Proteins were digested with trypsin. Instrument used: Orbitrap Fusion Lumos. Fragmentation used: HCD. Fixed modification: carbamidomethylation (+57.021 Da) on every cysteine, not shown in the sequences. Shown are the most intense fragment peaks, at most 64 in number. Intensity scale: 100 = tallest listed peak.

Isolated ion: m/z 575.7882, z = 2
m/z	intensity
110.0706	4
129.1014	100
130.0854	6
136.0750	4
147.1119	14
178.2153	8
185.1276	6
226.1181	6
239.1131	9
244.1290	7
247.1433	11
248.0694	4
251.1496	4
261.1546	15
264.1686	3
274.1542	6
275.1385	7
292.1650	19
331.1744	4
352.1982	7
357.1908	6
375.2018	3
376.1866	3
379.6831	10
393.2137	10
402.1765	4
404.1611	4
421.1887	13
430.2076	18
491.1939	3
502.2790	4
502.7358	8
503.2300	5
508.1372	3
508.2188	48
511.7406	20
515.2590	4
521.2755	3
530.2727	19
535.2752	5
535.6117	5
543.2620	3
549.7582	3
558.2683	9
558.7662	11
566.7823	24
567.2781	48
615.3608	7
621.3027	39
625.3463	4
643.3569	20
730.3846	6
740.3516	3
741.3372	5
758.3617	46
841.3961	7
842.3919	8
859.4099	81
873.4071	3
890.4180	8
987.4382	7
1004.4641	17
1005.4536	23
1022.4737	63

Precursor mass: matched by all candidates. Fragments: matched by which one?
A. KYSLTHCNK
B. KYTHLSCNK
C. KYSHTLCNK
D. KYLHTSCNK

Final answer: B, KYTHLSCNK. Match counts for b and y ions: 12 for A, 19 for B, 12 for C and 14 for D.

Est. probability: 99%
Assignments:
y1-H2O	129.1014
y7	859.4099
y8	1022.4737
prec-NH3^2	567.2781
y4	508.2188
y6	758.3617
y5	621.3027
prec-H2O^2	566.7823
y8-NH3	1005.4536
y8^2	511.7406
b5	643.3569
b4	530.2727
b2	292.1650
y7^2	430.2076
b8	1004.4641
y2	261.1546
y1	147.1119
y3	421.1887
b3	393.2137
y6^2	379.6831
TH internal	239.1131
b7	890.4180
y7-NH3	842.3919
b8^2	502.7358
THL internal	352.1982
a5	615.3608
y7-H2O	841.3961
b8-NH3	987.4382
y2-NH3	244.1290
b2-NH3	275.1385
b2-H2O	274.1542
b6	730.3846
y1-NH3	130.0854
y8-NH3^2	503.2300
y6-NH3	741.3372
SC internal	248.0694
YTH internal	402.1765
YTHL internal	515.2590
HL internal	251.1496
b5-H2O	625.3463
a4	502.2790
imm(H)	110.0706
imm(Y)	136.0750
y3-NH3	404.1611
y6-H2O	740.3516
a2	264.1686
y4-NH3	491.1939
b3-NH3	376.1866
b3-H2O	375.2018